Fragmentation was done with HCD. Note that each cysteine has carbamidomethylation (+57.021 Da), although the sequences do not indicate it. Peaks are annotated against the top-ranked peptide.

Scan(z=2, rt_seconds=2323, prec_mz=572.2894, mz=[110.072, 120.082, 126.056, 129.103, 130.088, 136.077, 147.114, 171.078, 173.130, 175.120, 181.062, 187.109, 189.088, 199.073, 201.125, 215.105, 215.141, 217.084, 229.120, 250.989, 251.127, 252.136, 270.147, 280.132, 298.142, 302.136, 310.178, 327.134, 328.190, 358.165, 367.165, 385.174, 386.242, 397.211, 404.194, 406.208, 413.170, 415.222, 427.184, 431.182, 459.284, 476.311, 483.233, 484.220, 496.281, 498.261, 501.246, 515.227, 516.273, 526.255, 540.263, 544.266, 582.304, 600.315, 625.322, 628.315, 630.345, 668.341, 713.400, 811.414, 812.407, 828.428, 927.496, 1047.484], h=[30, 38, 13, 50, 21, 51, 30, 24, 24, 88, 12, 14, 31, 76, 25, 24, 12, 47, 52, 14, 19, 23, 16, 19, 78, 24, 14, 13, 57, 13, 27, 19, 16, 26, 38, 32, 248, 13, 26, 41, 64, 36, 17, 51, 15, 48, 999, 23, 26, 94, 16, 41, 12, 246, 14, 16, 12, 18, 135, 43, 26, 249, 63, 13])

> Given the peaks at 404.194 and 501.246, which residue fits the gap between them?
The interval measures 97.052 and matches proline (P), residue mass 97.053.

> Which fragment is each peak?
501.246 (y5), 828.428 (y8), 413.170 (b4-H2O), 600.315 (y6), 713.400 (y7), 526.255 (b5-H2O), 175.120 (y1), 298.142 (b3-H2O), 199.073 (b2-H2O), 927.496 (y9), 328.190 (internal VDL), 229.120 (internal DL), 484.220 (y5-NH3), 217.084 (b2), 431.182 (b4), 544.266 (b5), 404.194 (y4), 406.208 (y8-NH3^2), 189.088 (a2), 516.273 (a5), 201.125 (internal DL-CO), 302.136 (internal SVD), 215.105 (internal VD), 251.127 (y5^2), 483.233 (y5-H2O), 625.322 (b6-H2O), 187.109 (internal SV), 327.134 (internal PGGD), 415.222 (internal SVDL), 582.304 (y6-H2O)

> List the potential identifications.
ESVDLVPGGDR
How sure: 99%